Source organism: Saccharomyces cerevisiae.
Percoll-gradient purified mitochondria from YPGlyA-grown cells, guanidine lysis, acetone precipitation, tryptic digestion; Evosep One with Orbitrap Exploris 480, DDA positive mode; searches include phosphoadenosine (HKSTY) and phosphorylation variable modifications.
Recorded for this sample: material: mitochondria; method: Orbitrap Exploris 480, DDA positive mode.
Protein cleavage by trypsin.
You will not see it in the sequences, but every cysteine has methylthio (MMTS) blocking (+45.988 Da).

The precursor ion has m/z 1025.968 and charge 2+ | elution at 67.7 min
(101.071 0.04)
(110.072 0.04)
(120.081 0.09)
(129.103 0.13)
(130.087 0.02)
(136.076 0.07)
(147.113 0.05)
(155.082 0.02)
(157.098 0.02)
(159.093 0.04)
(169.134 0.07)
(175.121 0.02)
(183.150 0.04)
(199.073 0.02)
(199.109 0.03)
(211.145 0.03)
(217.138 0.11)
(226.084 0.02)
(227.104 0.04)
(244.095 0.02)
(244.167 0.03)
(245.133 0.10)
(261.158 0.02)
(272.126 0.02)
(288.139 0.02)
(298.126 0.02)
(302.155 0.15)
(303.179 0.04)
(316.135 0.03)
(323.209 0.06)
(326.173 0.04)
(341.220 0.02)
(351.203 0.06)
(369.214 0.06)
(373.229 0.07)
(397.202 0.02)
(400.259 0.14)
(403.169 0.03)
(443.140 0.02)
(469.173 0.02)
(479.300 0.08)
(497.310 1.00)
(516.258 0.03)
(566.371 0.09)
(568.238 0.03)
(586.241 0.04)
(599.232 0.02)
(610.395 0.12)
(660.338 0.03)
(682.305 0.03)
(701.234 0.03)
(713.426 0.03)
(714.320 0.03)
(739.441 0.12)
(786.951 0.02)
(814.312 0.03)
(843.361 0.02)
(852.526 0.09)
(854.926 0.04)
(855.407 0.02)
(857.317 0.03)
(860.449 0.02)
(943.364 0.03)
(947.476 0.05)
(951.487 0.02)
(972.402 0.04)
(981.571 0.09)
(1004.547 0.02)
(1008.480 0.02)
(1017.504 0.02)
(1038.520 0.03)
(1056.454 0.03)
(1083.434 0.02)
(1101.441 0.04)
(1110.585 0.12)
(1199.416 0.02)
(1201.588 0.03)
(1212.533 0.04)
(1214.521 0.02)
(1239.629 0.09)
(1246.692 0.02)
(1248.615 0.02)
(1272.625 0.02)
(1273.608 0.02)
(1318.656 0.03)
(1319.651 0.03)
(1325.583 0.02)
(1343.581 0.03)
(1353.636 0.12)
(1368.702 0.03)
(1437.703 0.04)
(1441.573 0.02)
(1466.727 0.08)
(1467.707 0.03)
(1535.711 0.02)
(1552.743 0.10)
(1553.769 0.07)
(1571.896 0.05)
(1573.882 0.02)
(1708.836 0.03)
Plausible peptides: {"LMGVDS(ph)EEEEIELPPGVK": "98%"}
Modified residues: phosphorylation on S6; Molecular formula: C85H140N19O35PS; Intensity explained: 55%; Backbone bonds with an ion: 12 of 17; Protein match: Vacuolar transporter chaperone complex subunit 2 (VTC2, P43585); Protein's organism: Saccharomyces cerevisiae
What each peak is: 147.113 (y_1+); 400.259 (y_4+); 497.310 (y_5+); 610.395 (y_6+); 739.441 (y_7+); 852.526 (y_8+); 981.571 (y_9+); 1239.629 (y_11+); 1368.702 (y_12+); 1535.711 (y_13+); 245.133 (b_2+); 302.155 (b_3+); 516.258 (b_5+); 1199.416 (b_10+); 1441.573 (b_12+); 129.103 (y_1-H2O+); 130.087 (y_1-NH3+); 1437.703 (y_13-H3PO4+); 1552.743 (y_14-H3PO4+); 1708.836 (y_16-H3PO4+); 854.926 (y_16-H3PO4++); 714.320 (b_7-H3PO4+); 843.361 (b_8-H3PO4+); 972.402 (b_9-H3PO4+); 1101.441 (b_10-H3PO4+); 1214.521 (b_11-H3PO4+); 1343.581 (b_12-H3PO4+); 217.138 (a_2+); 155.082 (int. PG); 157.098 (int. GV); 183.150 (int. LP-CO); 211.145 (int. LP); 272.126 (int. GVD); 288.139 (int. MGV); 351.203 (int. PPGV); 403.169 (int. MGVD)